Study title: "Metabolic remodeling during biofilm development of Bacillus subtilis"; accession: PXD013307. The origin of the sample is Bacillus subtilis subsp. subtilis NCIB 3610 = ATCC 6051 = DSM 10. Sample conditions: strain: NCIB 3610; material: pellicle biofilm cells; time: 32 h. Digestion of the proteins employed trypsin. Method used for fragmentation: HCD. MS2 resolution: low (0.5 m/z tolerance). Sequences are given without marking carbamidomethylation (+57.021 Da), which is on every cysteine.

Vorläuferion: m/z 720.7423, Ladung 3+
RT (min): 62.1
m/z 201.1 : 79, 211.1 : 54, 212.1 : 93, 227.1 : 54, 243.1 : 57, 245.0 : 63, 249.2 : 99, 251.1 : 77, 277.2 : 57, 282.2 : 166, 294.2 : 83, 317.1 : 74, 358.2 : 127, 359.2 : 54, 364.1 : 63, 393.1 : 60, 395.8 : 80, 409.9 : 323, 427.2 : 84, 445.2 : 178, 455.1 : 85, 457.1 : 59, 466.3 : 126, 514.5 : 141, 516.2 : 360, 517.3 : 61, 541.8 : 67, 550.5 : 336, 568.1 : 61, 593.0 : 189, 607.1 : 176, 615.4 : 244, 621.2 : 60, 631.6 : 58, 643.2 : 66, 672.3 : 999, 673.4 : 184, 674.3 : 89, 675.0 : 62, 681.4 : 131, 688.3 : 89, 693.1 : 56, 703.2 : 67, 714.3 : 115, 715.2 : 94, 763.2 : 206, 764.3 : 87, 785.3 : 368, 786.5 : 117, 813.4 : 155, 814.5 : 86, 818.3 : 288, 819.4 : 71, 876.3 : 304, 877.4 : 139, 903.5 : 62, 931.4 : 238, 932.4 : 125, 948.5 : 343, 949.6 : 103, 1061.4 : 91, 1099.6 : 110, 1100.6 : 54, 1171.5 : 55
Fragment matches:
- b2, 212.1
- b3-H2O, 251.1
- y3, 317.1
- y8++, 393.1
- b7++, 409.9
- y4-H2O or a4, 427.2
- y4, 445.2
- b4, 455.1
- b8++, 466.3
- y5, 516.2
- y5 isotope, 517.3
- b10++, 550.5
- b5, 568.1
- b11++, 607.1
- y6 or y12++, 615.4
- y7, 672.3
- y7 isotope, 673.4
- b6, 681.4
- b12++, 688.3
- y8, 785.3
- b7, 818.3
- b7 isotope, 819.4
- a8, 903.5
- b8 or y9-NH3, 931.4
- y9, 948.5
- y9 isotope, 949.6
- y10, 1061.4
- b10, 1099.6
- b10 isotope, 1100.6
Proposed sequence: PNGWLLHIPAIYLGVAQAAR [99%]
Mods: none | Molecular formula: C102H158N28O24 | Calculated monoisotopic mass: 2159.2004 Da | Explained intensity: 61% | Cleavages seen: 13 of 19 | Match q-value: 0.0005 | From protein: Putative acyl-CoA dehydrogenase YdbM (ydbM, P96608) | Protein positions: 235-254 | Organism: Bacillus subtilis | Neutral mass: 2159.205 Da